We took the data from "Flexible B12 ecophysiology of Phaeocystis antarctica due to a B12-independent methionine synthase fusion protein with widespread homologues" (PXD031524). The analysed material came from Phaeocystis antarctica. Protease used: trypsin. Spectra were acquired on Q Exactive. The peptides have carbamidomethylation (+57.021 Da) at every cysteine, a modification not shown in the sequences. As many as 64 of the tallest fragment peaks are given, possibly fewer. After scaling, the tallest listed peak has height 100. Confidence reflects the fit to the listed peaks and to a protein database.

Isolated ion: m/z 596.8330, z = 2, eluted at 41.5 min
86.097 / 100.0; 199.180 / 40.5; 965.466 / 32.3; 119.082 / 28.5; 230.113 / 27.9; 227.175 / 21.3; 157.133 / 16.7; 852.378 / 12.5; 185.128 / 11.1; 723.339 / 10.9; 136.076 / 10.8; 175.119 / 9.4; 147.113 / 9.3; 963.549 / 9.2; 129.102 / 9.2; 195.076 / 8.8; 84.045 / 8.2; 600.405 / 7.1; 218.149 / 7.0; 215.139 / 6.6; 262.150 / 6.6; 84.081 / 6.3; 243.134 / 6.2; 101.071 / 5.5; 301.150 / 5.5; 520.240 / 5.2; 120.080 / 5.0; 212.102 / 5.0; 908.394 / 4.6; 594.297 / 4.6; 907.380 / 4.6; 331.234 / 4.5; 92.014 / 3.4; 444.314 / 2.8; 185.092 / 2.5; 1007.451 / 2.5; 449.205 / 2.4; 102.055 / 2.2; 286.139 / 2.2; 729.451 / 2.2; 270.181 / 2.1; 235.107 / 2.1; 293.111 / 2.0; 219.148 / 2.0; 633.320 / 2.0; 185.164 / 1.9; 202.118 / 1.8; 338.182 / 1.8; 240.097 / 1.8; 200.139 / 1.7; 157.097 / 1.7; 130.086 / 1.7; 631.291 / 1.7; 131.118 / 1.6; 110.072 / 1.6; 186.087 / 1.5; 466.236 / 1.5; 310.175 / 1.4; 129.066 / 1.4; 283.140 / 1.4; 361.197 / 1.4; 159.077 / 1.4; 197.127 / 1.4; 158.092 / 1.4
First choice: TQAYEGVIIAK
Assignment confidence: high
Other contenders: nothing close
PTMs: none
Formula: C54H89N13O17
Monoisotopic mass: 1191.6499 Da
Error: +1.3 ppm
Matched intensity: 46%
Organism: Phaeocystis antarctica
Fragment annotation:
84.045: E-H2O immonium
84.081: K-NH3 immonium
86.097: L/I immonium
101.071: Q immonium
102.055: E immonium
129.102: y1-H2O
130.086: y1-NH3
136.076: Y immonium
147.113: y1
200.139: y2-H2O
202.118: a2
212.102: b2-H2O
218.149: y2
230.113: b2
270.181: GVI internal
283.140: b3-H2O
286.139: EGV internal
301.150: b3
331.234: y3
444.314: y4
449.205: YEGV internal
600.405: y6
729.451: y7
963.549: y9
Likely co-fragmented peptide: LILEEQQYR (2+), giving y1 175.119, b2 227.175, y2 338.182, y3 466.236, y4 594.297, y5 723.339, y6 852.378, y7 965.466